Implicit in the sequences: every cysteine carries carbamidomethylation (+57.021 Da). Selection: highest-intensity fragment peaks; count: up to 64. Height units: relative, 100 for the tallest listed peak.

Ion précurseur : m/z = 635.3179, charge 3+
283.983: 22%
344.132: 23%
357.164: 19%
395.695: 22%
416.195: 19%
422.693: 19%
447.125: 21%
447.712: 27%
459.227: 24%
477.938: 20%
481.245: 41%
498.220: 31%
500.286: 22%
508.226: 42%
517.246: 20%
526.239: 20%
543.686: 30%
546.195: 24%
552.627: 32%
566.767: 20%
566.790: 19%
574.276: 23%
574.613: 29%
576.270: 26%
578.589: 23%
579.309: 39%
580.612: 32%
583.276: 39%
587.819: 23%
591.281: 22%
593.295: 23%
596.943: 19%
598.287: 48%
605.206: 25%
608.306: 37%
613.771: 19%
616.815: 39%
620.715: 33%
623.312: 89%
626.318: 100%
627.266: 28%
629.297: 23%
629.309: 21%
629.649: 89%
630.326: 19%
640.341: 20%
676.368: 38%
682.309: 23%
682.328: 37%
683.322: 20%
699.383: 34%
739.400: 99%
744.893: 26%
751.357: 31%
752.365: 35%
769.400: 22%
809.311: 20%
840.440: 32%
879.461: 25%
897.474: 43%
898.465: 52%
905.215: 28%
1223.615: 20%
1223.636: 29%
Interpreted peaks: b7^2+ 447.712; b10-H2O^2+ 574.276; b10^2+ 583.276; y5-H2O 608.306; y5 626.318; p-H2O^3+ 629.309; p-NH3^3+ 629.649; b5 682.328; y6 739.400; b13-H2O^2+ 752.365; y7 840.440; y8-H2O 879.461; y8 897.474
Assignment: ETWHKPDLGTLENVHK
Estimated probability: 0.75
Observed mass: 1902.932 Da

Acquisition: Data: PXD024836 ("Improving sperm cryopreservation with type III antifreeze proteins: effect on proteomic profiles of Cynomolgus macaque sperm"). Protease for the digest: trypsin. Tandem mass spectra were obtained on timsTOF Pro.